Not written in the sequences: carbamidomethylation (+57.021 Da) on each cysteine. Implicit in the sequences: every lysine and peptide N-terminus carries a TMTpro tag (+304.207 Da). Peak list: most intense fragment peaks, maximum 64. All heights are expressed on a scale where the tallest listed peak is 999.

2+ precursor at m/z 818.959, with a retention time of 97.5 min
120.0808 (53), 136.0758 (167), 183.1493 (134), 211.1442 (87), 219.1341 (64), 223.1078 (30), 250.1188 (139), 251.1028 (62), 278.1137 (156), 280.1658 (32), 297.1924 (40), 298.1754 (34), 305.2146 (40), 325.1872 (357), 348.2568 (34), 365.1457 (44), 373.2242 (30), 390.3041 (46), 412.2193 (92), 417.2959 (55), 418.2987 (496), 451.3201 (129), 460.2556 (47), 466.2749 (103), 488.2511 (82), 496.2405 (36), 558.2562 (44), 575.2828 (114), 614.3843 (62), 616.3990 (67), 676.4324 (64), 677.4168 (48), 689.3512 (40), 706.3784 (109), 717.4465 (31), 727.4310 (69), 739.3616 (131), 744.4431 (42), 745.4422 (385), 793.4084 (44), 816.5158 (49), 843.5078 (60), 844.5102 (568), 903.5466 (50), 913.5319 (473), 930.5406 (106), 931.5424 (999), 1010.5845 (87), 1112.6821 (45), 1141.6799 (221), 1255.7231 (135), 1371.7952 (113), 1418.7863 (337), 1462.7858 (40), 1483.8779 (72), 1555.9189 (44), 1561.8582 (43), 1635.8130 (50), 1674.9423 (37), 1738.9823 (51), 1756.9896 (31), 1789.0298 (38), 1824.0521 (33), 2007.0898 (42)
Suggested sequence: LPTEVSPINYSL
Match probability: 0.99
Mods: only the fixed ones | Chemical formula: C69[13C]7H122N14[15N]2O23 | Explained intensity: 78% | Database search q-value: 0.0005 | Cleavage: one end was not made by the enzyme | Order not shown by the fragments: P2-T3, P7-I8, S11-L12
Annotated peaks:
m/z 219.1341: y2 +SL
m/z 496.2405: y4 +NY
m/z 706.3784: y6 +PI
m/z 793.4084: y7 +S
m/z 418.2987: b1 +L
m/z 616.3990: b3 +PT
m/z 745.4422: b4 +E
m/z 844.5102: b5 +V
m/z 931.5424: b6 +S
m/z 1141.6799: b8 +PI
m/z 1255.7231: b9 +N
m/z 1418.7863: b10 +Y
m/z 689.3512: y6-NH3
m/z 727.4310: b4-H2O
m/z 913.5319: b6-H2O
m/z 1010.5845: b7-H2O
m/z 390.3041: a1
m/z 717.4465: a4
m/z 816.5158: a5
m/z 903.5466: a6
m/z 183.1493: PI-CO internal
m/z 211.1442: PI internal
m/z 223.1078: YS-CO internal
m/z 250.1188: NY-CO internal
m/z 251.1028: YS internal
m/z 278.1137: NY internal
m/z 280.1658: SPI-H2O internal
m/z 298.1754: SPI internal
m/z 325.1872: PIN internal
m/z 365.1457: NYS internal
m/z 412.2193: SPIN internal
m/z 488.2511: PINY internal
m/z 575.2828: PINYS internal
m/z 136.0758: immonium Y
m/z 305.2146: intact tag

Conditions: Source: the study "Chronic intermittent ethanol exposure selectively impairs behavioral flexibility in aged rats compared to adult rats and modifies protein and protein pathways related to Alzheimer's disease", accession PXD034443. Origin (species): Rattus norvegicus. Sample details: material: hippocampus; time: aged (70 weeks old at start); tmt mix: ethanol gavage and water gavage rats; fraction: 4. Peptides were generated by digestion with trypsin. Instrument used: Q Exactive HF.